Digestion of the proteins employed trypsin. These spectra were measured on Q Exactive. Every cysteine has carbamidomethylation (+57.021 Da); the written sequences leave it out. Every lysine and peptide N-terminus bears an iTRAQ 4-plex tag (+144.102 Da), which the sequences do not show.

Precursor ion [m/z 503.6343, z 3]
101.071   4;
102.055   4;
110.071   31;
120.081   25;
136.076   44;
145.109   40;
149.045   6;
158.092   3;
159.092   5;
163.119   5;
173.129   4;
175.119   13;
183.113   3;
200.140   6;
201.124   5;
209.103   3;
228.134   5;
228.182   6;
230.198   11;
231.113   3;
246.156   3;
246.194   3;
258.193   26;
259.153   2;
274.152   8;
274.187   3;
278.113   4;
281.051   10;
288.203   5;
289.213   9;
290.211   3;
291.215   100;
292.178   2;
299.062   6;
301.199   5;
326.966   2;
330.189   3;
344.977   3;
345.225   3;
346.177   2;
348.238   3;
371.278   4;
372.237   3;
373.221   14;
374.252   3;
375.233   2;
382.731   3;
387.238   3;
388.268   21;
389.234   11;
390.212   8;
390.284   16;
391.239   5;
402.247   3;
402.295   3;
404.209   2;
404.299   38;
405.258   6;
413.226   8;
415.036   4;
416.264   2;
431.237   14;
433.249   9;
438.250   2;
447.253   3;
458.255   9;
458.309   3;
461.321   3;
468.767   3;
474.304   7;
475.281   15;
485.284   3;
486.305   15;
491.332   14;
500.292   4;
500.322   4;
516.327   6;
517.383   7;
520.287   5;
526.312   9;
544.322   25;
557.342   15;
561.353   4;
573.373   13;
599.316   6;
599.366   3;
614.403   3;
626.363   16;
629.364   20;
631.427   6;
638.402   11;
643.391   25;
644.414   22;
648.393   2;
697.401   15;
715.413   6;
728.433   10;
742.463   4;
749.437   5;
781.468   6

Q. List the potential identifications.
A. LIEEVHAVVTVR - 99%

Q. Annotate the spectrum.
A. 102.055 = imm E | 110.071 = imm H | 145.109 = intact tag | 158.092 = y(1)-NH3 | 175.119 = y(1) | 230.198 = a(1) | 258.193 = b(1) | 274.187 = y(2) | 371.278 = b(2) | 375.233 = y(3) | 391.239 = y(7) 2+ | 433.249 = b(6) 2+ | 468.767 = b(7) 2+ | 474.304 = y(4) | 500.322 = b(3) | 573.373 = y(5) | 626.363 = y(11) 2+ | 629.364 = b(4) | 644.414 = y(6) | 728.433 = b(5) | 781.468 = y(7)
Looks chimeric with: EVIASAYNIIK, 3+, precursor 503.64. Ions: 291.215 = y(1) | 373.221 = b(2) | 404.299 = y(2) | 486.305 = b(3) | 517.383 = y(3) | 557.342 = b(4) | 631.427 = y(4) | 715.413 = b(6)